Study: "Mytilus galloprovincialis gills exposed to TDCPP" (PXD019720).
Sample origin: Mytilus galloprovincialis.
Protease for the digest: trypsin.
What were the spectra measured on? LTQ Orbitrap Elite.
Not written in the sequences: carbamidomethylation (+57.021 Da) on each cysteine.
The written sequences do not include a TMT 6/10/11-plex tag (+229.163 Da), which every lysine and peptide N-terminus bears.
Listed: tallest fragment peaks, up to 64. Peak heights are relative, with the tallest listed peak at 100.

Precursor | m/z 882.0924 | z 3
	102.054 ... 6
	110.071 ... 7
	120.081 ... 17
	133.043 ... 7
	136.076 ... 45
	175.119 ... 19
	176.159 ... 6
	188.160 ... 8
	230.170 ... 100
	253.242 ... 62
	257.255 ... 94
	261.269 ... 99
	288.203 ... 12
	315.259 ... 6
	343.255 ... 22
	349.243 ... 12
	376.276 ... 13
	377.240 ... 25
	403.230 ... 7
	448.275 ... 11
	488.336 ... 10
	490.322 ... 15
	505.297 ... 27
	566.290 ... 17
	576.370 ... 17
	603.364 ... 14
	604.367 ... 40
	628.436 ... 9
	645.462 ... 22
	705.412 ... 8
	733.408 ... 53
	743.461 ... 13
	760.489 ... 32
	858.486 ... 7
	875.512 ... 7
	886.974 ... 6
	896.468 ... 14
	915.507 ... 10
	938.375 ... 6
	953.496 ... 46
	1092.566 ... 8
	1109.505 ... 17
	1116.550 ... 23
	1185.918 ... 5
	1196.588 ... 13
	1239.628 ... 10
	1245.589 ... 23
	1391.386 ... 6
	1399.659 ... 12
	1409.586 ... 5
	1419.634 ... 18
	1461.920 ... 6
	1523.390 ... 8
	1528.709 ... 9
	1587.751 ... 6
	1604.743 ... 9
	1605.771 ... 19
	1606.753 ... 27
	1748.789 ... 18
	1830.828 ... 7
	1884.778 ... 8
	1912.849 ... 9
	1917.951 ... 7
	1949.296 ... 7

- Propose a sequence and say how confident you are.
  FAGVEYGYECFCGN[Deamidated]DLRK (prob. 99%)

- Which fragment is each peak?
  immonium E 102.054 | immonium F 120.081 | immonium C(cam) 133.043 | immonium Y 136.076 | whole tag 230.170 | a1 349.243 | y1 376.276 | b1 377.240 | b2 448.275 | b3 505.297 | a4 576.370 | b4 604.367 | y3-17 628.436 | y3 645.462 | a5 705.412 | b5 733.408 | y4-17 743.461 | y4 760.489 | y5-17 858.486 | y5 875.512 | b6 896.468 | y6-17 915.507 | b7 953.496 | y7 1092.566 | b8 1116.550 | y8 1239.628 | b9 1245.589 | y9 1399.659 | y10 1528.709 | y12 1748.789 | b14 1884.778

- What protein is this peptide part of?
  WSC domain-containing protein (MGAL_10B078032, A0A8B6CJD5), residues 386 to 403; number of other genes with the same peptide: 1.

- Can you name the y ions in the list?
  y1, y3, y4, y5, y7, y8, y9, y10 and y12.

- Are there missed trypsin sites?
  1 missed: after R17.